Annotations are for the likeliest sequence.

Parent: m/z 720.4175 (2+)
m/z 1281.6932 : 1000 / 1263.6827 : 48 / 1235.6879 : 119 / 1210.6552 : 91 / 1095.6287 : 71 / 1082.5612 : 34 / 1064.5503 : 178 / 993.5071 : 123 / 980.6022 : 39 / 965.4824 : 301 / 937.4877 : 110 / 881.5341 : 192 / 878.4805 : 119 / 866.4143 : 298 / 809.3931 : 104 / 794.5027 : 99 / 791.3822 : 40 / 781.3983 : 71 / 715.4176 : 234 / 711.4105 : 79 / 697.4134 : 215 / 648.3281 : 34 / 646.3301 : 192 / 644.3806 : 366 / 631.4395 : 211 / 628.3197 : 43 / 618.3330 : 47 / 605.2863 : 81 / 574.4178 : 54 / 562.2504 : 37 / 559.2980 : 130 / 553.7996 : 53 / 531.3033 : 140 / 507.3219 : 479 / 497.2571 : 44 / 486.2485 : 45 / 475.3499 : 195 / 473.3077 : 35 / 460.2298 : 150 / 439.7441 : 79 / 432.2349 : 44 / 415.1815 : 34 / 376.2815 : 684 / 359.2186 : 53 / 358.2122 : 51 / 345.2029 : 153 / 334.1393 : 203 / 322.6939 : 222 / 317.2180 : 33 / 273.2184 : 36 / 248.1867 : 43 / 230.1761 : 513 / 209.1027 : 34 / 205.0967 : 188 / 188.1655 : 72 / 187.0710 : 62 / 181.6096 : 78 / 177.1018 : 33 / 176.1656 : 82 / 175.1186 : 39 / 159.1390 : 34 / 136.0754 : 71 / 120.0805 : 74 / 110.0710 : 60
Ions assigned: 376.2815: y1+, 475.3499: y2+, 574.4178: y3+, 631.4395: y4+, 794.5027: y5+, 881.5341: y6+, 980.6022: y7+, 1095.6287: y8+, 345.2029: b1+, 460.2298: b2+, 559.2980: b3+, 646.3301: b4+, 809.3931: b5+, 866.4143: b6+, 965.4824: b7+, 1064.5503: b8+, 628.3197: b4-H2O+, 791.3822: b5-H2O+, 432.2349: a2+, 531.3033: a3+, 618.3330: a4+, 781.3983: a5+, 937.4877: a7+, 711.4105: parent-H2O++, 136.0754: imm. Y
Shortlist:
1. (+229.16)-DS(+27.99)VSYGVVK(+229.16) [90%]
Mods: a TMT 6/10/11-plex tag on the N-terminus, formylation on S2 and a TMT 6/10/11-plex tag on K9; Elemental formula: C59[13C]8H108N12[15N]2O20; Calculated monoisotopic mass: 1438.8073 Da; Precursor mass error: +9.1 ppm; Bond coverage: 8 of 8; Neutral mass: 1438.820 Da; Order taken from the database: none

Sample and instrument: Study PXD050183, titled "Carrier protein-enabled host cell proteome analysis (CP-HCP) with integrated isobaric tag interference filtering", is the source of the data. The biological source of the sample is Escherichia coli. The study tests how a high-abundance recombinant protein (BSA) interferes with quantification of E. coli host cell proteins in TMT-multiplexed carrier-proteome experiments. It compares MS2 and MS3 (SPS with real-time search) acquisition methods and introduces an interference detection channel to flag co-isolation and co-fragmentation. The sample: strain: DH5-alpha; material: cell lysate digest; medium: LB broth. Protease for the digest: trypsin. The instrument in this experiment was Orbitrap Fusion; ions were fragmented by HCD.